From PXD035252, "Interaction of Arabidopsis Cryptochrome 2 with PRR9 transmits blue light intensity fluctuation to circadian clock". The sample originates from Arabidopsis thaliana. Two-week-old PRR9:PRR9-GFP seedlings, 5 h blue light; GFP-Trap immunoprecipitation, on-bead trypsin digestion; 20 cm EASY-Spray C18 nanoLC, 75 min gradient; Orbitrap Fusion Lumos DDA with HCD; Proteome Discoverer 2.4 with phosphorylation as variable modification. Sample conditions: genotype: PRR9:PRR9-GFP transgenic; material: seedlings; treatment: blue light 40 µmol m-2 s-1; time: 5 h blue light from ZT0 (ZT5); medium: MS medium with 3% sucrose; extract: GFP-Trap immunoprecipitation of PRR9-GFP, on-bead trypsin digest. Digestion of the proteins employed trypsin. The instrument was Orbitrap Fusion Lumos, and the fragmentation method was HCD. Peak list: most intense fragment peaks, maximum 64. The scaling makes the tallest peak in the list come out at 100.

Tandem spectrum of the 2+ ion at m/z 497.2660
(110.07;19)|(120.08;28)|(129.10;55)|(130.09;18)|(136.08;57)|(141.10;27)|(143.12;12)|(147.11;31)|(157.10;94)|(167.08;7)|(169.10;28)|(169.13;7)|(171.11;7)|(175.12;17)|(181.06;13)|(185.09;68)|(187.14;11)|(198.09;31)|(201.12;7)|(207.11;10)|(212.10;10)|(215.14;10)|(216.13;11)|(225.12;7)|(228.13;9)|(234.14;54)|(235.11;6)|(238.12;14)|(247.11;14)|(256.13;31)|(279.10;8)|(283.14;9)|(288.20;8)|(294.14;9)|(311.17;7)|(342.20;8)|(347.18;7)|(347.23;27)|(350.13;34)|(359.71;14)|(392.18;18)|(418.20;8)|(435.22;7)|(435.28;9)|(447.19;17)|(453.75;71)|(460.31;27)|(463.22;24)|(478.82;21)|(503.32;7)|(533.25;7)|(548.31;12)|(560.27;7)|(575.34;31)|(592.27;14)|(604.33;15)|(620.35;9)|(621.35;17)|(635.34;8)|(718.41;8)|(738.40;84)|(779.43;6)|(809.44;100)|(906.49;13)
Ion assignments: 147.11 = y1 +K, 234.14 = y2 +S, 347.23 = y3 +L, 460.31 = y4 +L, 575.34 = y5 +D, 738.40 = y6 +Y, 809.44 = y7 +A, 906.49 = y8 +P, 453.75 = y8 2+, 185.09 = b2 +SP, 256.13 = b3 +A, 129.10 = y1-H2O, 130.09 = y1-NH3, 216.13 = y2-H2O, 167.08 = b2-H2O, 238.12 = b3-H2O, 157.10 = a2, 228.13 = a3, 141.10 = internal-PA-CO, 169.10 = internal-PA, 201.12 = internal-LS, 207.11 = internal-AY-CO, 235.11 = internal-AY, 279.10 = internal-YD, 342.20 = internal-DLL, 350.13 = internal-AYD, 392.18 = internal-YDL, 447.19 = internal-PAYD, 463.22 = internal-AYDL, 560.27 = internal-PAYDL, 136.08 = immonium Y
First choice: SPAYDLLSK
How sure: 0.99
Error: -0.4 ppm
Matched intensity: 72%
Cleavages seen: 8 of 8
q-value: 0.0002
Species: Arabidopsis thaliana